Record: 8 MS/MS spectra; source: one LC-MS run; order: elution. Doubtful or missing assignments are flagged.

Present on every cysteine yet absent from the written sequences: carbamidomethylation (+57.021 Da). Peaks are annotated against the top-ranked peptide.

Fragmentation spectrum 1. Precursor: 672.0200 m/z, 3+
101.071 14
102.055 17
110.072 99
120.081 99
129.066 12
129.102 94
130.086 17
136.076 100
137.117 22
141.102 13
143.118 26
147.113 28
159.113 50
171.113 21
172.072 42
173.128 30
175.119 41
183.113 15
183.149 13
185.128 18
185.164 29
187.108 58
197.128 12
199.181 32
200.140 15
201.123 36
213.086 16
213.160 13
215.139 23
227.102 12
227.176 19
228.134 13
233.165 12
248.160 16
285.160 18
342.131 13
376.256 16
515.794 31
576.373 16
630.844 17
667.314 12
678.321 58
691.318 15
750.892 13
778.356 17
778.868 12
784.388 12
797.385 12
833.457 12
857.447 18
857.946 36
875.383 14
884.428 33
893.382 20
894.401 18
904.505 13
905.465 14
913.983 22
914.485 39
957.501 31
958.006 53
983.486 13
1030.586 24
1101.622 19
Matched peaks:
* 147.11 = y1 +K
* 248.16 = y2 +T
* 376.26 = y3 +K
* 576.37 = y5 +TV
* 1030.59 = y9
* 515.79 = y9²⁺
* 1101.62 = y10 +A
* 750.89 = y13²⁺ +N[Deamidated]HF
* 857.95 = y15²⁺ +DV
* 914.49 = y16²⁺ +L
* 958.01 = y17²⁺ +S
* 187.11 = b2 +VS
* 129.10 = y1-H2O
* 130.09 = y1-NH3
* 905.47 = y16-H2O²⁺
* 159.11 = a2
* 342.13 = internal PDE
* 102.06 = E immonium
* 110.07 = H immonium
* 120.08 = F immonium
Plausible peptides:
- VSLDVN[Deamidated]HFAPDELTVKTK | very high, 98%
Precursor error: -1.8 ppm; Share of listed intensity explained: 44%; Backbone bonds with an ion: 10 of 17

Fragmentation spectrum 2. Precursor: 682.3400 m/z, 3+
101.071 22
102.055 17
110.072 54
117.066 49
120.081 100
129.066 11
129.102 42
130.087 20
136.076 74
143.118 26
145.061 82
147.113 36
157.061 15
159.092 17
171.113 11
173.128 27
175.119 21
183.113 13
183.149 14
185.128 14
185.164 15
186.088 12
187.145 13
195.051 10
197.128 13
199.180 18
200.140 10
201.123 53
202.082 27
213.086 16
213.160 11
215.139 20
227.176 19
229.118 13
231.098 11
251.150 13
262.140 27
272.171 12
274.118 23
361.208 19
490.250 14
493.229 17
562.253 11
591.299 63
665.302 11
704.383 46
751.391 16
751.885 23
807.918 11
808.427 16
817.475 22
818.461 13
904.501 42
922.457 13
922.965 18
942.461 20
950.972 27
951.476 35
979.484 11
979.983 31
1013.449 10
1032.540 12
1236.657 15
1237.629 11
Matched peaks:
* 147.11 = y1 +K
* 262.14 = y2 +N[Deamidated]
* 361.21 = y3 +V
* 490.25 = y4 +E
* 591.30 = y5 +T
* 704.38 = y6 +L
* 817.48 = y7 +L
* 904.50 = y8 +S
* 1236.66 = y11 +GFQ
* 751.39 = y13²⁺ +HQ
* 807.92 = y14²⁺ +I
* 922.46 = y17²⁺ +GGD
* 950.97 = y18²⁺ +G
* 979.48 = y19²⁺ +G
* 145.06 = b2 +SG
* 202.08 = b3 +G
* 1013.45 = b11
* 129.10 = y1-H2O
* 130.09 = y1-NH3
* 942.46 = y18-NH3²⁺
* 562.25 = b12-H2O²⁺
* 117.07 = a2
* 173.13 = internal SL-CO
* 183.11 = internal SL-H2O
* 186.09 = internal QG
* 187.15 = internal LT-CO
* 197.13 = internal LT-H2O
* 199.18 = internal LL-CO
* 201.12 = internal SL
* 213.09 = internal TE-H2O
* 215.14 = internal LT
* 227.18 = internal LL
* 229.12 = internal DI
* 231.10 = internal TE
* 251.15 = internal IH
* 101.07 = Q immonium
* 102.06 = E immonium
* 110.07 = H immonium
* 120.08 = F immonium
* 922.97 = y17²⁺ 13C
* 951.48 = y18²⁺ 13C
Plausible peptides:
- SGGGGDIHQGFQSLLTEVN[Deamidated]K | very high, 99%
Precursor error: +5.9 ppm; Share of listed intensity explained: 73%; Backbone bonds with an ion: 15 of 19

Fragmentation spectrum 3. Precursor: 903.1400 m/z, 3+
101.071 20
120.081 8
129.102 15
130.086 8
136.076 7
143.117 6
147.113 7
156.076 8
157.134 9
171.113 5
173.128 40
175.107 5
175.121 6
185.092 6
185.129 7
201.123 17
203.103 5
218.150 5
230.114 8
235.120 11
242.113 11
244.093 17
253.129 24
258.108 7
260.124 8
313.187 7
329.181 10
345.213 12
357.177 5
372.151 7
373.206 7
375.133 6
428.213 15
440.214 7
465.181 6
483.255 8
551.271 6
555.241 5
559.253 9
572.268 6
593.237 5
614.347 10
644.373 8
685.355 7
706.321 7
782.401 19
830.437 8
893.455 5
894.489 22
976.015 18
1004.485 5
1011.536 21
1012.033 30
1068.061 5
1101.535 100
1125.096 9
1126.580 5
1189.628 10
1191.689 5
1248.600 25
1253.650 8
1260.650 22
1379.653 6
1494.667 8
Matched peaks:
* 147.11 = y1 +K
* 1260.65 = y12
* 894.49 = y17²⁺
* 976.02 = y18²⁺ +Y
* 1011.54 = y19²⁺ +A
* 1068.06 = y20²⁺ +I
* 1125.10 = y21²⁺ +N
* 1189.63 = y22²⁺ +E
* 1253.65 = y23²⁺ +Q
* 201.12 = b2 +SL
* 329.18 = b3 +Q
* 572.27 = b5 +EN
* 685.36 = b6 +I
* 129.10 = y1-H2O
* 130.09 = y1-NH3
* 440.21 = b4-H2O
* 555.24 = b5-NH3
* 173.13 = a2
* 313.19 = internal AAAV
* 357.18 = internal ENI
* 372.15 = internal QEN
* 428.21 = internal ENIA
* 101.07 = Q immonium
* 136.08 = Y immonium
* 1012.03 = y19²⁺ 13C
Plausible peptides:
- SLQENIAYGLTQKPTMEEITAAAVK at M+1 | high, 90%
Share of listed intensity explained: 43%; Backbone bonds with an ion: 9 of 24

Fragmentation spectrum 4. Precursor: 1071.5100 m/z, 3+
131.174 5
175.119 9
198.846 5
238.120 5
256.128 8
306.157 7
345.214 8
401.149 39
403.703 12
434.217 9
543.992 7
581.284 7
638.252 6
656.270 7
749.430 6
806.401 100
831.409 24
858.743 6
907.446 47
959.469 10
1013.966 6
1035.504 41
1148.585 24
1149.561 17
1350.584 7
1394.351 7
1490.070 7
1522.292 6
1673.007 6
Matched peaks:
* 175.12 = y1 +R
* 306.16 = y2 +M
* 434.22 = y3 +Q
* 581.28 = y4 +F
* 806.40 = y6 +PQ
* 403.70 = y6²⁺
* 907.45 = y7 +T
* 1035.50 = y8 +Q
* 1148.59 = y9 +L
* 831.41 = y14²⁺
* 238.12 = internal SPA-H2O
* 256.13 = internal SPA
* 401.15 = internal PMGD
Plausible peptides:
- VASSSSGNNFLSGSPASPMGDILQTPQFQMR at M+1 | high, 85%
- anything else | very low, 15%
Share of listed intensity explained: 74%; Backbone bonds with an ion: 9 of 30

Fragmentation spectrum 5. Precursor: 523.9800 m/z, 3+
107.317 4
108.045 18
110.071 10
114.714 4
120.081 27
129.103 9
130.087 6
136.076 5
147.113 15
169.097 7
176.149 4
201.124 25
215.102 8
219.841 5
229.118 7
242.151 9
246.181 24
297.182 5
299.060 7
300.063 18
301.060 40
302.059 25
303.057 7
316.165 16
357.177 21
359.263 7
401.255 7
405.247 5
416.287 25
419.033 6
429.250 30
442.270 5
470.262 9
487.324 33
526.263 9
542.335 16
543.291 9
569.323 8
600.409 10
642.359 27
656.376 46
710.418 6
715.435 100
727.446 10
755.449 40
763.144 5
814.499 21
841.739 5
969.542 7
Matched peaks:
* 147.11 = y1 +K
* 246.18 = y2 +V
* 359.26 = y3 +L
* 416.29 = y4 +G
* 487.32 = y5 +A
* 600.41 = y6 +I
* 715.44 = y7 +D
* 814.50 = y8 +V
* 429.25 = b4
* 542.34 = b5 +L
* 656.38 = b6 +N
* 755.45 = b7 +V
* 969.54 = b9 +VD
* 129.10 = y1-H2O
* 130.09 = y1-NH3
* 401.26 = a4
* 727.45 = a7
* 169.10 = internal PA
* 201.12 = internal DI-CO
* 215.10 = internal VD
* 229.12 = internal DI
* 242.15 = internal IAG
* 316.17 = internal PAF
* 357.18 = internal DIAG
* 543.29 = internal PAFLN
* 642.36 = internal PAFLNV
* 120.08 = F immonium
Plausible peptides:
- IPAFLNVVDIAGLVK at M+1 | moderate, 65%
- IPAFLN[Deamidated]VVDIAGLVK | very low, 20%

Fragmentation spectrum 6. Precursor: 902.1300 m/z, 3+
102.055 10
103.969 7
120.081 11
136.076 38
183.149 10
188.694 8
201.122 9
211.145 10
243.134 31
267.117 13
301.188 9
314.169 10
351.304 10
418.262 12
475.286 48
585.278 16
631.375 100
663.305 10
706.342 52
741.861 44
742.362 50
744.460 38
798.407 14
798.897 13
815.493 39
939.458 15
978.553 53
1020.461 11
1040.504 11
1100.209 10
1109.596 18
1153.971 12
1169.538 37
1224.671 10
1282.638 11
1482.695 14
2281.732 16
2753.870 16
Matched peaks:
* 418.26 = y4
* 475.29 = y5 +G
* 631.38 = y7 +GV
* 744.46 = y8 +L
* 815.49 = y9 +A
* 978.55 = y10 +Y
* 1109.60 = y11 +M
* 211.15 = b2 +LP
* 939.46 = b8
* 1040.50 = b9 +T
* 1169.54 = b10 +E
* 1282.64 = b11 +L
* 1482.70 = b13 +EA
* 201.12 = y4-NH3²⁺
* 183.15 = a2
* 243.13 = internal EL
* 314.17 = internal LEA
* 102.06 = E immonium
* 120.08 = F immonium
* 136.08 = Y immonium
Plausible peptides:
- LPPFSYAYTELEAIMYALGVGASIK | high, 85%
- anything else | very low, 15%
Precursor error: -6.9 ppm; Share of listed intensity explained: 62%; Backbone bonds with an ion: 13 of 24

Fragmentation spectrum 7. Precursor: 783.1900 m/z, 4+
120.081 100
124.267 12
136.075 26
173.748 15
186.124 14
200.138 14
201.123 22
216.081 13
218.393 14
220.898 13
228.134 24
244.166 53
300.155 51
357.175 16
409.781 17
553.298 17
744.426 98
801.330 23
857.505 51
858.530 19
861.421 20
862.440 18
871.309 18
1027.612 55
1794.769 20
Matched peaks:
* 244.17 = y2 +PK
* 744.43 = y7
* 857.51 = y8 +I
* 1027.61 = y10 +GL
* 300.16 = b3 +IEG
* 861.42 = b8
* 200.14 = internal NL-CO
* 201.12 = internal LS
* 228.13 = internal NL
* 357.18 = internal NLE
* 120.08 = F immonium
Plausible peptides:
- IEGLTAEFVNLEFLSLINVGLISVSNLPK | low, 60%
- anything else | low, 40%

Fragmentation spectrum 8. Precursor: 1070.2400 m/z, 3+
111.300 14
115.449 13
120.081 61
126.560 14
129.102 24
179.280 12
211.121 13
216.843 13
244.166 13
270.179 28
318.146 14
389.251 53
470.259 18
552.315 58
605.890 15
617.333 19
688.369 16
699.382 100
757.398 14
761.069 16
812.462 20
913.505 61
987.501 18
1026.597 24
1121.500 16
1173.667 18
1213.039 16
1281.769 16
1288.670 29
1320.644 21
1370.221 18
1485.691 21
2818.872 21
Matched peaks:
* 389.25 = y3 +TLR
* 552.32 = y4 +Y
* 699.38 = y5 +F
* 812.46 = y6 +L
* 913.51 = y7 +T
* 1026.60 = y8 +L
* 1173.67 = y9 +F
* 1288.67 = y10 +D
* 270.18 = b3 +GVI
* 129.10 = a2
* 470.26 = internal PSTLA
* 617.33 = internal PSTLAF
* 120.08 = F immonium
Plausible peptides:
- GVIPSTLAFALADTVFSTQDFLTLFYTLR at M+1 | high, 90%
Share of listed intensity explained: 62%; Backbone bonds with an ion: 9 of 28

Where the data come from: The sample was taken from Homo sapiens. Proteome characterization of organ-confined prostate tumors and adjacent non-malignant prostate tissue from formalin-fixed paraffin-embedded radical prostatectomy specimens, quantified against a Super-SILAC spike-in standard. This part holds six samples, each fractionated into six strong anion exchange fractions. The sample: material: prostate tissue, FFPE radical prostatectomy; method: Super-SILAC spike-in standard, Q Exactive; extract: whole cell protein extract, FASP digest, SAX fractionation. The protein sample was treated with trypsin for digestion. The fragmentation method was HCD.